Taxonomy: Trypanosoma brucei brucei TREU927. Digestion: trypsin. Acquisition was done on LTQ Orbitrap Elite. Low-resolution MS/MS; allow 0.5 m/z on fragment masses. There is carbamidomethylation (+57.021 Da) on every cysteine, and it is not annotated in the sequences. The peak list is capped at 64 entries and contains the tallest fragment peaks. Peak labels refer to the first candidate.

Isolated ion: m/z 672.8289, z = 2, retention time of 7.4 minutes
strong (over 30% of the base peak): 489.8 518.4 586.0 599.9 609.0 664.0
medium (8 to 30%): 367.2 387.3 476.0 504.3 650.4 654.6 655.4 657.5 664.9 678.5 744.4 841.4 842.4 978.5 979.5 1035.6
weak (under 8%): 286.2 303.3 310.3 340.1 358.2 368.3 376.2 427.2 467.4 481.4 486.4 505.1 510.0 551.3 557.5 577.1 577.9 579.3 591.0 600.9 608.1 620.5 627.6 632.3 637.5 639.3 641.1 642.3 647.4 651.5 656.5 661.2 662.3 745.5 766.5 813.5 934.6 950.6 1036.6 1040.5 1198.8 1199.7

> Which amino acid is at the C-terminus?
Lysine [K].

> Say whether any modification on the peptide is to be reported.
No reportable modification.

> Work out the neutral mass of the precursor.
1343.643 Da. Working: subtract the proton mass 1.00728 from the m/z, then multiply by 2.

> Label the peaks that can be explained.
y2 = 310.3, y3 = 367.2, y4 = 504.3, y6 = 766.5, b4 = 579.3, b5 = 678.5, b6 = 841.4, b7 = 978.5, b7²⁺ = 489.8, b8 = 1035.6, b8²⁺ = 518.4, b9²⁺ = 599.9, y4-H2O = 486.4, a4 = 551.3, a5 or y5-NH3 = 650.4, parent-H2O²⁺ = 664.0, y3 13C = 368.3, y4 13C = 505.1, b6 13C = 842.4, b7 13C = 979.5, b8 13C = 1036.6

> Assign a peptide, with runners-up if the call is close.
RVCYVYHGYK [0.99]

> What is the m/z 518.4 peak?
m/z: 518.4 | Ion: b8²⁺ | Description: the first 8 residues (RVCYVYHG), charge 2+

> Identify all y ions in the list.
y2, y3, y4 and y6.